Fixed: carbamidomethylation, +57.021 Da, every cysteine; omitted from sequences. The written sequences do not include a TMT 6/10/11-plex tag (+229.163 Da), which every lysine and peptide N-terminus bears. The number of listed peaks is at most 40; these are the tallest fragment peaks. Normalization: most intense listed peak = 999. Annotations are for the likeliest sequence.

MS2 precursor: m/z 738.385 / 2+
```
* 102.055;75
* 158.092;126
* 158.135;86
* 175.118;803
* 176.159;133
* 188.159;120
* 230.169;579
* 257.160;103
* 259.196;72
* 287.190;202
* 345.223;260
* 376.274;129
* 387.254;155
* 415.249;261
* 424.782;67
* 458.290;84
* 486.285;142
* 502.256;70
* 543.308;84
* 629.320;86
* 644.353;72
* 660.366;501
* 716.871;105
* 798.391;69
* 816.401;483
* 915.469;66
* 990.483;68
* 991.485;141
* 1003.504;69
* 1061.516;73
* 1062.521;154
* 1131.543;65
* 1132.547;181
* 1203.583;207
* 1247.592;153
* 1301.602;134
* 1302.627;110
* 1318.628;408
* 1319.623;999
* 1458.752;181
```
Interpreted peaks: {"immonium E": 102.055, "y1-NH3": 158.092, "y1": 175.118, "cleaved tag": 230.169, "y2-NH3": 257.160, "a1": 259.196, "b1": 287.190, "y3": 345.223, "a2": 387.254, "b2": 415.249, "a3": 458.290, "b3": 486.285, "b4": 543.308, "b5": 644.353, "y6": 660.366, "b7-H2O": 798.391, "b7": 816.401, "b8": 915.469, "y10": 990.483, "y11": 1061.516, "b10": 1131.543}
Top hit: GQAGTGDVSEAVR, 0.99
Mods: only the fixed ones
Matched intensity: 55%
Measured neutral mass: 1474.755 Da
Order taken from the database: G6-D7, S9-E10, A11-V12

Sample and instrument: The sample under study is from Nematostella vectensis. Protein digestion was performed with trypsin. Spectra from Q Exactive.